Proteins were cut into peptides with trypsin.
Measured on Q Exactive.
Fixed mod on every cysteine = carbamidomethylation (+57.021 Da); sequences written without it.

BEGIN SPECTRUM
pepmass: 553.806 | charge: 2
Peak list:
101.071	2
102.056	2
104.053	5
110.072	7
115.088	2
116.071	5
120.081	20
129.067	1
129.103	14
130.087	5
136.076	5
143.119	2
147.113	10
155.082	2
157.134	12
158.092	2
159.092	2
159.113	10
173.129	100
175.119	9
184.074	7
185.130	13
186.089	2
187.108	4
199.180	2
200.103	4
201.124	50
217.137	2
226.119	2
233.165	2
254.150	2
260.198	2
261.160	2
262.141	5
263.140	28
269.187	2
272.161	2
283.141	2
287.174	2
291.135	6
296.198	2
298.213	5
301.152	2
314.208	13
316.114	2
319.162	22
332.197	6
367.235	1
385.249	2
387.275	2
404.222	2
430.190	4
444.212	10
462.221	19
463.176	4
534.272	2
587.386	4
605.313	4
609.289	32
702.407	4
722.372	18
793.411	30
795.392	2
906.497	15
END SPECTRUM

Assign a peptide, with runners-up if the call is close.
SLLAIFE[Methyl]GDK
Certainty: 90%

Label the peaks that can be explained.
173.129 a2+
201.124 b2+
609.289 y5+
793.411 y7+
263.140 internal FE[Methyl]-CO
319.162 y3+
120.081 immonium F
462.221 y4+
722.372 y6+
906.497 y8+
129.103 y1-H2O+
185.130 internal LA
314.208 b3+
157.134 internal LA-CO
147.113 y1+
444.212 y4-H2O+
291.135 internal FE[Methyl]
332.197 internal AIF
298.213 internal LLA
130.087 y1-NH3+
262.141 y2+
261.160 internal IF
233.165 internal IF-CO
404.222 internal IFE[Methyl]
296.198 b3-H2O+
385.249 b4+
316.114 internal E[Methyl]GD
301.152 y3-H2O+
367.235 b4-H2O+